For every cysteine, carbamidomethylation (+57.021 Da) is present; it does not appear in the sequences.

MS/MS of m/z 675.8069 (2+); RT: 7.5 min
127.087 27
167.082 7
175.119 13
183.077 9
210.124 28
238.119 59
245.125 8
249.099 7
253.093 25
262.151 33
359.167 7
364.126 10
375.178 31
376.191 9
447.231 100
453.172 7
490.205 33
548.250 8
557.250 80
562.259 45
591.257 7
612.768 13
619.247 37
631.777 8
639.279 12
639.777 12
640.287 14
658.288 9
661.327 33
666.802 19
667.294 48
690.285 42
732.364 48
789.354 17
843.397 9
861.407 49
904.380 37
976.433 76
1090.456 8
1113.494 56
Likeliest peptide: MEQEKEEANSR, strong, 90%
Calculated mass: 1349.5881 Da | Mass error: +8.2 ppm | Bonds covered: 4 of 10 | Species: Mus musculus | Neutral mass: 1349.599 Da
Fragment assignments: y1 (175.119), y2-NH3 (245.125), y2 (262.151), y3-NH3 (359.167), y3 (376.191), y4 (447.231), prec-H2O(2+) (666.802), prec-NH3(2+) (667.294), b7 (904.380)

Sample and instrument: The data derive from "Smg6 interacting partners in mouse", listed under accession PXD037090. The biological material was derived from Mus musculus. The proteins underwent trypsin digestion. Fragmentation: HCD; instrument: LTQ Orbitrap Elite.